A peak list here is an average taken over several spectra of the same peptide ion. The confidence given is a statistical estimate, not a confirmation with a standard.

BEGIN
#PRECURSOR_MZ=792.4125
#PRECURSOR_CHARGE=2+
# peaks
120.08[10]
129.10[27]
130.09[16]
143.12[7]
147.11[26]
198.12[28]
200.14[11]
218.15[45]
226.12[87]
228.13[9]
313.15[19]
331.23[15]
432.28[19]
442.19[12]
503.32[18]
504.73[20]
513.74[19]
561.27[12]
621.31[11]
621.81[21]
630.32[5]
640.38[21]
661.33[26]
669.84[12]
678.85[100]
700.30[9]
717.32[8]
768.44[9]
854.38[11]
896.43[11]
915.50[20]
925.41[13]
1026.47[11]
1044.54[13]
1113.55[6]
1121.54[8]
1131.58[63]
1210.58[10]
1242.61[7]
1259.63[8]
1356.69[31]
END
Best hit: GGIPQSEFQHATIAK (confidence 0.99)
Modified residues: none
Chemical formula: C70H110N20O22
Intensity explained: 81%
Bond coverage: 12 of 14
From protein: Inducible lysine decarboxylase (cadA, P0A9H3)
Location: 273-287
Residues whose order the peaks leave open: G1-I3
Fragment annotation:
147.11  y1
218.15  y2
331.23  y3
432.28  y4
503.32  y5
640.38  y6
768.44  y7
915.50  y8
1044.54  y9
1131.58  y10
1259.63  y11
630.32  y11++
1356.69  y12
678.85  y12++
228.13  b3
129.10  y1-H2O
130.09  y1-NH3
1242.61  y11-NH3
621.31  y11-H2O++
621.81  y11-NH3++
669.84  y12-H2O++
200.14  a3
198.12  internal-PQ-CO
226.12  internal-PQ
313.15  internal-PQS
442.19  internal-PQSE
717.32  internal-PQSEFQ
120.08  F immonium

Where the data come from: Organism(s): Escherichia coli. Ions fragmented via HCD.